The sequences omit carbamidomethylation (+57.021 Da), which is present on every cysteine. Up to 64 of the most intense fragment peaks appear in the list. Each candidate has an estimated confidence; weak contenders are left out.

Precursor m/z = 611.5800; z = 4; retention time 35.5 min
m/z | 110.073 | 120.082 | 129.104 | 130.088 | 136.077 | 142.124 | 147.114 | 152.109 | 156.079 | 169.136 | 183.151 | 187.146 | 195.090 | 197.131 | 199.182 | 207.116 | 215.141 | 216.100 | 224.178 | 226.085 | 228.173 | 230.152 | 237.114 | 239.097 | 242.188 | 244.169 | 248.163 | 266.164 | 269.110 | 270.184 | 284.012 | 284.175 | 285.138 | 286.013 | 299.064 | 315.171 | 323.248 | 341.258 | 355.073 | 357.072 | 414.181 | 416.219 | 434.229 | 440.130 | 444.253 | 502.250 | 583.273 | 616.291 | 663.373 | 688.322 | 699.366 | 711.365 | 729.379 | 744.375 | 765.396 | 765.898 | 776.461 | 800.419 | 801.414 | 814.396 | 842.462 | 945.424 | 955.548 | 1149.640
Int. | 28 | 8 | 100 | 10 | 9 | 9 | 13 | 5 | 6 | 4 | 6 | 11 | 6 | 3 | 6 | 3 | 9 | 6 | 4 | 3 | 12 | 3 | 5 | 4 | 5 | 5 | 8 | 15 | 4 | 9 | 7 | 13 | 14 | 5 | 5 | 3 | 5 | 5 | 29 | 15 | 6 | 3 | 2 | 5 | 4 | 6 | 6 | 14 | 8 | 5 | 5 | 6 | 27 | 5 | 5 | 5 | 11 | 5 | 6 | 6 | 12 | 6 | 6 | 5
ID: LKLTN[Deamidated]NHLDPFGHIILNSMHK
Conf.: toss-up
Other candidates: LKLTNN[Deamidated]HLDPFGHIILNSMHK (toss-up); LKLTNNHLDPFGHIILNSMHK picked at isotope +1 (long shot)
Observed mass: 2442.291 Da
Fragment ions (first sequence): 147.11 is y(1) | 284.18 is y(2) | 502.25 is y(4) | 616.29 is y(5) | 729.38 is y(6) | 842.46 is y(7) | 955.55 is y(8) | 1149.64 is y(10) | 242.19 is b(2) | 129.10 is y(1)-H2O | 130.09 is y(1)-NH3 | 266.16 is y(2)-H2O | 711.37 is y(6)-H2O | 224.18 is b(2)-H2O | 169.14 is b(3)-H2O^2 | 315.17 is internal-LNS | 110.07 is immonium H | 120.08 is immonium F

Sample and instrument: The sample material stems from Homo sapiens. Digestion protease: trypsin. Frag. method: HCD.